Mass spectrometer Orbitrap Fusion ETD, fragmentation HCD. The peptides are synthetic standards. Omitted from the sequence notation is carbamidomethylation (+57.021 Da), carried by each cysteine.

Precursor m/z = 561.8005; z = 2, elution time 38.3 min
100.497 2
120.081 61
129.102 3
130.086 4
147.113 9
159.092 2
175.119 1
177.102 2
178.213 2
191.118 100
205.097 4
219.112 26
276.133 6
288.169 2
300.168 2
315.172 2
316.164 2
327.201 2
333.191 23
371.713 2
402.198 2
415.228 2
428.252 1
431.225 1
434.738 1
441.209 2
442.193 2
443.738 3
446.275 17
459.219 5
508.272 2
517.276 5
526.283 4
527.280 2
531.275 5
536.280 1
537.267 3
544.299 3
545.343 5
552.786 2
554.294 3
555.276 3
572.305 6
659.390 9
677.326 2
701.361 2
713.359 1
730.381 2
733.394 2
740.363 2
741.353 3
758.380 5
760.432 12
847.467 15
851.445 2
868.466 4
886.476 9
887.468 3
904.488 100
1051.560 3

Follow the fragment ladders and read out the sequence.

Precursor m/z 561.8005, charge 2+, neutral mass 1121.586 Da.

y fragments, read from the C-terminus, starting with one water and one proton (19.018):
y1 147.113: +128.095 = K
y2 333.191: +186.078 = W
y3 446.275: +113.084 = L/I
y4 545.343: +99.068 = V
y5 659.390: +114.047 = N
y6 760.432: +101.042 = T
y7 847.467: +87.035 = S
y8 904.488: +57.021 = G
y9 1051.560: +147.072 = F
What is left from the last y ion to MH+: 71.03 = A

Series: b; read from: N-terminus; start: a proton (1.007):
b2 219.112: +218.105 = a gap that fits A + F (order open)
b3 276.133: +57.021 = G
b? 677.326: +401.193 = residues not identified by this step
What remains between the final b ion and the whole peptide (MH+, less water)? 427.26 = residues not identified by this step

It matches AFGSTNVLWK, which is 1121.587 Da by calculation. The masses do not tell L from I, so that choice is not read from the ladders.

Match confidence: near certain
Assigned peaks: 120.081 [imm F], 129.102 [y1-H2O+], 130.086 [y1-NH3+], 147.113 [y1+], 159.092 [imm W], 177.102 [int(FG-CO)], 191.118 [a2+], 205.097 [int(FG)], 219.112 [b2+], 276.133 [b3+], 300.168 [int(LW)], 316.164 [y2-NH3+], 327.201 [int(NVL)], 333.191 [y2+], 371.713 [y6-H2O++], 402.198 [int(STNV)], 415.228 [y7-H2O++], 428.252 [int(TNVL)], 443.738 [y8-H2O++], 446.275 [y3+], 517.276 [y9-H2O++], 526.283 [y9++], 545.343 [y4+], 659.390 [y5+], 677.326 [b7+], 760.432 [y6+], 847.467 [y7+], 886.476 [y8-H2O+], 887.468 [y8-NH3+], 904.488 [y8+], 1051.560 [y9+]